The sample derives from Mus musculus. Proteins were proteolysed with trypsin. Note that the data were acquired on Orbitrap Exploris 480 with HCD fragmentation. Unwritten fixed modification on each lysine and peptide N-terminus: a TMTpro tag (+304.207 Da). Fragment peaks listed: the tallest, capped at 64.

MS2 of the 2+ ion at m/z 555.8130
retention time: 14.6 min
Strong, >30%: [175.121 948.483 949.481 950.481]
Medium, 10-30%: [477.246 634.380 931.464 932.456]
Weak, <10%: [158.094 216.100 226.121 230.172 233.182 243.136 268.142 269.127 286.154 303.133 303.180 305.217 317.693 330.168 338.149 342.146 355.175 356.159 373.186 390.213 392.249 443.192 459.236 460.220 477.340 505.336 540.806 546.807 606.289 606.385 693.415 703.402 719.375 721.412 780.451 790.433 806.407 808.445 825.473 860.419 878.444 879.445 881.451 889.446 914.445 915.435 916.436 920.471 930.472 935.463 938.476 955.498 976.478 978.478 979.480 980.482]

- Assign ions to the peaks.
  y1-NH3 (158.094), y1 (175.121), y2-NH3 (286.154), int. SSQ (303.133), y2 (303.180), intact tag (305.217), int. LES (330.168), y3-NH3 (373.186), y3 (390.213), b1 (392.249), y4-H2O (459.236), y4-NH3 (460.220), y4 (477.246), a2 (477.340), b2 (505.336), parent-H2O(2+) (546.807), y5 (606.289), a3 (606.385), b3 (634.380), a4 (693.415), b4-H2O (703.402), y6 (719.375), b4 (721.412), a5 (780.451), b5-H2O (790.433), b5 (808.445)

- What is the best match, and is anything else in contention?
  1. SLESSQR (0.99)

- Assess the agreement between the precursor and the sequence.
  Since the calculated m/z is 555.8073, the error works out to +10.2 ppm.